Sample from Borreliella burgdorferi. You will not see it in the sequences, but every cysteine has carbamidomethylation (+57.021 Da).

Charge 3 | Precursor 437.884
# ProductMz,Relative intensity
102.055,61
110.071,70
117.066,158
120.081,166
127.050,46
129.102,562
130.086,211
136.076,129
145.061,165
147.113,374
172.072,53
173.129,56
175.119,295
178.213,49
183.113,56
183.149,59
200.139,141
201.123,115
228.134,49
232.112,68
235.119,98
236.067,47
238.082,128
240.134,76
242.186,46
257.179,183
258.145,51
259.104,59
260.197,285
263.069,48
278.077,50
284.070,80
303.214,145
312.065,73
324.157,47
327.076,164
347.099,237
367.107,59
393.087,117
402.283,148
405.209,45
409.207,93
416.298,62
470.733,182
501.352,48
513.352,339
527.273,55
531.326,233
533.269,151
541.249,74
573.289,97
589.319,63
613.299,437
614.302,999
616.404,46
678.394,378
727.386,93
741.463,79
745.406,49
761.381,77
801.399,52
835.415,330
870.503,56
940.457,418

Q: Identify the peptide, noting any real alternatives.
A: (-18.01)-EFILN(+0.98)T(+79.97)N(+0.98)LKR [confident]

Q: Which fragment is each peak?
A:
ion	m/z
y(7)+	940.457
y(1)+	175.119
y(4)+	531.326
y(7)++	470.733
Imm-F	120.081
y(2)+	303.214
y(3)-NH3++	200.139
y(3)+	416.298
Imm-E	102.055
b(2)+	259.104
y(8)++	527.273

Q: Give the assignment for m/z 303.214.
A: The ion at m/z 303.214 is y(2)+, corresponding to the last 2 residues (KR), charge 1+.

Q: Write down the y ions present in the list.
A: y1, y2, y3, y4, y7 and y8.

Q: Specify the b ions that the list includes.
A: b2.